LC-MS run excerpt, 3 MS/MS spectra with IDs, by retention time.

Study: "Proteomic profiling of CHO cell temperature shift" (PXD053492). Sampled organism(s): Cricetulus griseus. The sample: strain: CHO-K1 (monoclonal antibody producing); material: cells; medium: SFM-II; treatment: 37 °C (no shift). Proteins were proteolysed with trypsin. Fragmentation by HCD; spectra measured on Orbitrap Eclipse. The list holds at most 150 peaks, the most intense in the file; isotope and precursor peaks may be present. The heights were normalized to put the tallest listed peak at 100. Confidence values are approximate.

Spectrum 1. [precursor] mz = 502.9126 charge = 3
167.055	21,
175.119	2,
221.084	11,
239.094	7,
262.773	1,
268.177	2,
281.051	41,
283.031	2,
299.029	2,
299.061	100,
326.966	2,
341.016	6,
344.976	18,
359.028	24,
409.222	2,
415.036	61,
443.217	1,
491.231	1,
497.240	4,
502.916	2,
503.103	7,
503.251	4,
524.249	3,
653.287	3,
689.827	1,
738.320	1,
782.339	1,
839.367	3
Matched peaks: 175.119 (y1+), 409.222 (y3+), 524.249 (y4+), 653.287 (y5+), 782.339 (y6+), 839.367 (y7+), 689.827 (y12++), 268.177 (b2-NH3+), 497.240 (precursor-NH3+++), 502.916 (precursor+++)
What it could be: {"KRPQGTGEEDSFR": "high, 90%"}
Mass error: -4.2 ppm; Explained intensity: 7%; Species: Cricetulus griseus

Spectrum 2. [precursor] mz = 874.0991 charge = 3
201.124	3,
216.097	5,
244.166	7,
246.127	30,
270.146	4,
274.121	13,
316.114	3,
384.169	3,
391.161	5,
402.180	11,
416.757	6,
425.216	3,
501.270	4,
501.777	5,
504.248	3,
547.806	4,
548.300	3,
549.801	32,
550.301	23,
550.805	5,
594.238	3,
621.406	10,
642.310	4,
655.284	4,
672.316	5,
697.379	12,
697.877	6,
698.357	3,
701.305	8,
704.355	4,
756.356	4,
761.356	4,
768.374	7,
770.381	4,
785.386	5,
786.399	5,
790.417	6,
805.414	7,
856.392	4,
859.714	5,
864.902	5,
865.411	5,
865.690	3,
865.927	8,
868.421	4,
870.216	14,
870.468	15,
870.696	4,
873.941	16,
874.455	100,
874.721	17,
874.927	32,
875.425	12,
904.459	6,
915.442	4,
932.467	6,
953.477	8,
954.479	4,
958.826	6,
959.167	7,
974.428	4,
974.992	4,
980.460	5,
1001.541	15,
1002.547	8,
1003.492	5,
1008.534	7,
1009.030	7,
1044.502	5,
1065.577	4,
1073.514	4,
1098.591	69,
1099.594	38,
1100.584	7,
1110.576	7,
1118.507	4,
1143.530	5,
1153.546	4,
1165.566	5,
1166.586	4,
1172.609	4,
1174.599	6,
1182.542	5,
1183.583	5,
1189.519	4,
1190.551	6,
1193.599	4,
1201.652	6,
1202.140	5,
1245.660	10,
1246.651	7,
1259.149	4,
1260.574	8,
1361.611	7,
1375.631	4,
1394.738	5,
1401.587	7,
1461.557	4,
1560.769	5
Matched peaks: 805.414 (y7+), 1001.541 (y9+), 501.270 (y9++), 1098.591 (y10+), 549.801 (y10++), 1245.660 (y11+), 1560.769 (y14+), 974.992 (y17++), 274.121 (b2+), 402.180 (b3+), 672.316 (b6+), 932.467 (b8+), 1375.631 (b12+), 1165.566 (y21-NH3++), 384.169 (b3-H2O+), 655.284 (b6-NH3+), 768.374 (b7-NH3+), 915.442 (b8-NH3+), 246.127 (a2+), 868.421 (precursor-NH3+++), 201.124 (internal VT), 316.114 (internal DEA), 391.161 (internal FQD), 425.216 (internal VTHS), 504.248 (internal LFQD), 550.301 (y10++ 13C), 550.805 (y10++ 13C2), 1002.547 (y9+ 13C), 1099.594 (y10+ 13C)
What it could be: {"C(+57.02)LQNGVLFQDEAFPPVTHSLGYK": "high, 90%"}
Mass error: -1.4 ppm; Explained intensity: 38%

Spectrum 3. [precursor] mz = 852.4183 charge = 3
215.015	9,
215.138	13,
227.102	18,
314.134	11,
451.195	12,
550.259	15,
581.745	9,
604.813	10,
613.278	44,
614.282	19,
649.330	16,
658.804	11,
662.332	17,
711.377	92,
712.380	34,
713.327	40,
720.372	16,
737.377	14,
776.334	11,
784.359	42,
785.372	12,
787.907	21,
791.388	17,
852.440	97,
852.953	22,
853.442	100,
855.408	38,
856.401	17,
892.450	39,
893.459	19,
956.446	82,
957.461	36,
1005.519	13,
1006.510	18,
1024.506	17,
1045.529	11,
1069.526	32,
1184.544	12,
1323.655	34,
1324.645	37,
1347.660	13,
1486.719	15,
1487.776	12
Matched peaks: 451.195 (y3+), 550.259 (y4+), 713.327 (y5+), 784.359 (y6+), 855.408 (y7+), 956.446 (y8+), 1069.526 (y9+), 711.377 (b6+), 1024.506 (b9+), 604.813 (b11++), 1323.655 (b12+), 662.332 (b12++), 1486.719 (b13+), 649.330 (y5-CH4SO+), 892.450 (y8-CH4SO+), 1006.510 (b9-H2O+), 791.388 (b14-H2O++), 215.138 (internal IT), 227.102 (internal PE), 314.134 (internal PES), 613.278 (internal PESLAD), 614.282 (internal PESLAD 13C), 712.380 (b6+ 13C), 893.459 (y8-CH4SO+ 13C)
What it could be: {"ERQPTVPESLADYITAAYVEM(+15.99)R": "very high, 99%"}
Mass error: -1.7 ppm; Explained intensity: 59%; Species: Cricetulus griseus